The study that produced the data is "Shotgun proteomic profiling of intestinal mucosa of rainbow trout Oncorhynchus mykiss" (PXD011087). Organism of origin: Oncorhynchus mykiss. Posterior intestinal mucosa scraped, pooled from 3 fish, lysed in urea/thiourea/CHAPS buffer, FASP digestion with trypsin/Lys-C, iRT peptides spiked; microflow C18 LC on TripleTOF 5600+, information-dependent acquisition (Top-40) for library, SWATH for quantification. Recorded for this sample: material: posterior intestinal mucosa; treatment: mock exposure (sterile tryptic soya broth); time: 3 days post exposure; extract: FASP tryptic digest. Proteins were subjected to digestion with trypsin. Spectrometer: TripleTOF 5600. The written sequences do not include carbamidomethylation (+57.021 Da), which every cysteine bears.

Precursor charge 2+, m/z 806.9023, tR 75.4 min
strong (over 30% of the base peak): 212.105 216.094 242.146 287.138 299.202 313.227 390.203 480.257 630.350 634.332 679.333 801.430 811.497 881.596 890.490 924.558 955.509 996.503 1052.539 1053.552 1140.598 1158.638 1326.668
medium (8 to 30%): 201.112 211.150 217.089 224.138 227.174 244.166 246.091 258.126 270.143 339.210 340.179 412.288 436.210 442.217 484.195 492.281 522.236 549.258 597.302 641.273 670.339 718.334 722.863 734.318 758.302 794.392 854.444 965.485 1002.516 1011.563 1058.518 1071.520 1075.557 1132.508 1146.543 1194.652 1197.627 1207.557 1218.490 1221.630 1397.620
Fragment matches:
  630.350 y5
  890.490 y7 +FL
  1053.552 y8 +Y
  1140.598 y9 +S
  1326.668 y10 +W
  216.094 b2 +NT
  287.138 b3 +A
Potential peptides:
1. NTAWSYFLPMLNR | 0.99
PTMs: none
Theoretical neutral mass: 1611.7868 Da
Backbone bonds with an ion: 6 of 12
Measured neutral mass: 1611.790 Da
Order taken from the database: N1-T2, F7-L8, P9-R13